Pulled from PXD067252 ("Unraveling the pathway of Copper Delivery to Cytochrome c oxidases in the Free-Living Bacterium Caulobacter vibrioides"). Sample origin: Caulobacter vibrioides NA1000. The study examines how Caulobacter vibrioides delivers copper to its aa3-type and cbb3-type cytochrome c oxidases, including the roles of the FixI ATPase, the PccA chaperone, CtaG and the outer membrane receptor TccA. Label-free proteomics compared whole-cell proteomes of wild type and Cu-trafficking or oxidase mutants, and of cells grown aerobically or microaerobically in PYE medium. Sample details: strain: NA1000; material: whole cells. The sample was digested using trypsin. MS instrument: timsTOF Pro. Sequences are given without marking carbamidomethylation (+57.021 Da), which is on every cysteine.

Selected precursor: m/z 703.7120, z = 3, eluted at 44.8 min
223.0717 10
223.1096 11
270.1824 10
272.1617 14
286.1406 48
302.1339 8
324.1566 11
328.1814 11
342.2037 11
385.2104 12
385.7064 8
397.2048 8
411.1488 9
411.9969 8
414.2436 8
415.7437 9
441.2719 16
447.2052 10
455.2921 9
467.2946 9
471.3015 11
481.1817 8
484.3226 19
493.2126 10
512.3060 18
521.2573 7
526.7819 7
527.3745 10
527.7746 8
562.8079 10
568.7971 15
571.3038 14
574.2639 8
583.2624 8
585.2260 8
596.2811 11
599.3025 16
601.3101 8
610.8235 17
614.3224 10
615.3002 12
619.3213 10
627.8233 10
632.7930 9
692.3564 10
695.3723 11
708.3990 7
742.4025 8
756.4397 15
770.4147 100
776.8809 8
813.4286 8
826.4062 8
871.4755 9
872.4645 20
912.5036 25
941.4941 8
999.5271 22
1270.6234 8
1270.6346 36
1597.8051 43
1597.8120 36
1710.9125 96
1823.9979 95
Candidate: DGLILDVIEAAQTPSDAKPR (99%)
Modified residues: none
Calculated mass: 2108.1113 Da
Mass error: +1.3 ppm
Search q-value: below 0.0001
From protein: N-acetylglucosamine-6-phosphate deacetylase (CCNA_00452, A0A0H3C4P8)
Location: 26-45
Order not shown by the fragments: D1-L3, D6-V7, P14-D16, A17-R20
Peak assignments: b3 at 286.1406, y6-H2O(2+) at 328.1814, internal-ILD at 342.2037, internal-IEAA at 385.2104, y7(2+) at 385.7064, internal-ILDV at 441.2719, y4 at 471.3015, b5 at 512.3060, y10-H2O(2+) at 526.7819, y11(2+) at 571.3038, y13(2+) at 692.3564, b7-H2O at 708.3990, y7 at 770.4147, y8 at 871.4755, y17(2+) at 912.5036, y9 at 999.5271, y12 at 1270.6346, y15 at 1597.8120, y16 at 1710.9125, y17 at 1823.9979